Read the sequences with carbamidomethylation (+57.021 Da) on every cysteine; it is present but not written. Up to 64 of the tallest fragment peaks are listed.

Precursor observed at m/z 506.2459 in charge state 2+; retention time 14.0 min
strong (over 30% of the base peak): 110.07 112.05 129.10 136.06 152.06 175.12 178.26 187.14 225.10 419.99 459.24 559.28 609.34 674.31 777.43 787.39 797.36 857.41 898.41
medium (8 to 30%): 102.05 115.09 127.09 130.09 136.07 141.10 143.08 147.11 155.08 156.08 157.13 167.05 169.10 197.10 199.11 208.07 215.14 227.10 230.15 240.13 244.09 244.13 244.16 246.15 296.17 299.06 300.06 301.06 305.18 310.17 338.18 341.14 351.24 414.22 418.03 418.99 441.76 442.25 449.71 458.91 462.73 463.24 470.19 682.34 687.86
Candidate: SHLDSPEAR
Probability correct: 99%
Modifications: none; Formula: C41H66N14O16; Precursor mass error: -0.9 ppm; Share of listed intensity explained: 22%; Backbone bonds with an ion: 6 of 8; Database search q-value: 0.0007; Observed mass: 1010.477 Da
Identified fragments:
175.12: y1
246.15: y2
559.28: y5
674.31: y6
787.39: y7
462.73: y8²⁺
225.10: b2
338.18: b3
197.10: a2
102.05: immonium E
110.07: immonium H

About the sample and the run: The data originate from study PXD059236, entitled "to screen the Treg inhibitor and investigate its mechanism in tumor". Sample origin: Homo sapiens. Sample conditions: strain: HEK293T expressing RUNX1-Clu-Myc; genotype: overexpression of RUNX1-Clu-Myc; treatment: MG132 then Lanatoside C; dose: MG132 5 µM; time: MG132 1 h, then Lanatoside C 6 h. Peptides were produced with trypsin as the protease. For these measurements the instrument was Orbitrap Fusion Lumos and fragmentation was done by HCD.